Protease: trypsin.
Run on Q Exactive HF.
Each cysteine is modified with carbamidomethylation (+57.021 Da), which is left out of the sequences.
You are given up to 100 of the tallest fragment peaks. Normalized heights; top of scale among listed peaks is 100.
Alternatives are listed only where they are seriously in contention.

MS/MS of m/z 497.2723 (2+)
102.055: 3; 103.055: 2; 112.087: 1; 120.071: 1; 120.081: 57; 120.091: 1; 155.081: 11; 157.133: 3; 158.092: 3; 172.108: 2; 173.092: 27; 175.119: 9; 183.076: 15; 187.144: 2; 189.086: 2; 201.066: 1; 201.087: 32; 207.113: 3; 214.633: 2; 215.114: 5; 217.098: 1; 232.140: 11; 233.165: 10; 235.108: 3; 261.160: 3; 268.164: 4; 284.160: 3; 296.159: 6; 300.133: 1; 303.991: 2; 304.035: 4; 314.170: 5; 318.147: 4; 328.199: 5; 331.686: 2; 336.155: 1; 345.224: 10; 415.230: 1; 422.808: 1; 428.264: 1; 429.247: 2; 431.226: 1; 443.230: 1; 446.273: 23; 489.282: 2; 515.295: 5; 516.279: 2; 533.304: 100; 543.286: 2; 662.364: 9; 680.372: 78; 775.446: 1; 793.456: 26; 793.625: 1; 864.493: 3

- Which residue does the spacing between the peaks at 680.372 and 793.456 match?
  For a gap of 113.084, the match is leucine or isoleucine (L/I), with residue mass 113.084.

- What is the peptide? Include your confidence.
  EALFSTLGR
Posterior probability: 0.99

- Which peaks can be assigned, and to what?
  102.055 is a1, 112.087 is immonium R-NH3, 120.081 is immonium F, 158.092 is y1-NH3, 173.092 is a2, 175.119 is y1, 183.076 is b2-H2O, 189.086 is ST internal, 201.087 is b2, 207.113 is FS-CO internal, 214.633 is y4-H2O 2+, 215.114 is y2-NH3, 217.098 is FS-H2O internal, 232.140 is y2, 233.165 is LF-CO internal, 235.108 is FS internal, 261.160 is LF internal, 296.159 is b3-H2O, 314.170 is b3, 318.147 is FST-H2O internal, 328.199 is y3-NH3, 331.686 is y6-H2O 2+, 336.155 is FST internal, 345.224 is y3, 428.264 is y4-H2O, 429.247 is y4-NH3, 443.230 is b4-H2O, 446.273 is y4, 515.295 is y5-H2O, 516.279 is y5-NH3, 533.304 is y5, 662.364 is y6-H2O, 680.372 is y6, 775.446 is y7-H2O, 793.456 is y7, 864.493 is y8